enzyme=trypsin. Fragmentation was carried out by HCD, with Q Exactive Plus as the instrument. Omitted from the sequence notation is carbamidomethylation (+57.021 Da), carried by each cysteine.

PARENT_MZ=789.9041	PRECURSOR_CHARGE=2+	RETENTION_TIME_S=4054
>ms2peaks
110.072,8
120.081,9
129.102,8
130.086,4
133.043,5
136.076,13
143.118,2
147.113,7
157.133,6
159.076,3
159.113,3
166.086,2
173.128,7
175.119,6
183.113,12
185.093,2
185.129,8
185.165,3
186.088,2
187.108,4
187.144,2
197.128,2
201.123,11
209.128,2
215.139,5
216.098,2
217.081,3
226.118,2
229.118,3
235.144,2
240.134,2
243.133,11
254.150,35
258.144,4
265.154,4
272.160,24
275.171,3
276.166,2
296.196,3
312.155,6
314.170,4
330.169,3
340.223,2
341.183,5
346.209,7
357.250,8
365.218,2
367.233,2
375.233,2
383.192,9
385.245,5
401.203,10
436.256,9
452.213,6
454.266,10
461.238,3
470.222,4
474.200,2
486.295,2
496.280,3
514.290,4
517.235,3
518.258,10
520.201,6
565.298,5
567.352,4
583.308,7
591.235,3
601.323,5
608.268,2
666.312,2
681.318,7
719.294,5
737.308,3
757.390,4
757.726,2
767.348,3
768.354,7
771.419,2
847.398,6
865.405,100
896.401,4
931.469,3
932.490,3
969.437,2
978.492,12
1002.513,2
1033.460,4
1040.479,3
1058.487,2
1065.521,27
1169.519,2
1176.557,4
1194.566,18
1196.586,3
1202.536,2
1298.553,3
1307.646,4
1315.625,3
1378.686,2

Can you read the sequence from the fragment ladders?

Converting the precursor at m/z 789.9041 (2+) to neutral mass gives 1577.794 Da.

y ions: C-terminus first, starting mass water plus a proton (19.018):
y1 147.113: +128.095 = K
y2 275.171: +128.058 = Q
y3 346.209: +71.038 = A
y4 461.238: +115.029 = D
y5 518.258: +57.020 = G
y6 681.318: +163.060 = Y
y7 768.354: +87.036 = S
y8 865.405: +97.051 = P
y9 978.492: +113.087 = L/I
y10 1065.521: +87.029 = S
y11 1194.566: +129.045 = E
y12 1307.646: +113.080 = L/I
y13 1378.686: +71.040 = A
What is left from the last y ion to MH+: 200.11 = a gap, perhaps L/I + S, or T + V

Reading the b ions from the N-terminus, with a proton (1.007) as the start:
b2 201.123: +200.116 = a gap, perhaps L/I + S, or T + V
b3 272.160: +71.037 = A
b4 385.245: +113.085 = L/I
b5 514.290: +129.045 = E
b6 601.323: +87.033 = S

These steps get as far as [200.116]ALESLPSYGDAQK, leaving the gaps open. Read L as L or I.

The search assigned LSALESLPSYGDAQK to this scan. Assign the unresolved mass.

The gap of 200.116 is LS, calculated 200.116.
Its calculated mass is 1577.794 Da, and the precursor gives 1577.794.

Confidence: near certain
Fragment annotation:
* 147.11 = y1
* 275.17 = y2
* 346.21 = y3
* 461.24 = y4
* 518.26 = y5
* 681.32 = y6
* 768.35 = y7
* 865.41 = y8
* 978.49 = y9
* 1065.52 = y10
* 1194.57 = y11
* 1307.65 = y12
* 1378.69 = y13
* 201.12 = b2
* 272.16 = b3
* 385.25 = b4
* 514.29 = b5
* 601.32 = b6
* 129.10 = y1-H2O
* 130.09 = y1-NH3
* 258.14 = y2-NH3
* 847.40 = y8-H2O
* 1176.56 = y11-H2O
* 183.11 = b2-H2O
* 254.15 = b3-H2O
* 367.23 = b4-H2O
* 496.28 = b5-H2O
* 583.31 = b6-H2O
* 173.13 = a2
* 357.25 = a4
* 486.30 = a5
* 157.13 = AL-CO internal
* 159.08 = SA internal
* 185.09 = PS internal
* 185.13 = AL internal
* 215.14 = LE-CO internal
* 217.08 = ES internal
* 243.13 = LE internal
* 312.16 = LES-H2O internal
* 314.17 = ALE internal
* 330.17 = LES internal
* 401.20 = SALE internal
* 520.20 = PSYGD internal
* 136.08 = Imm-Y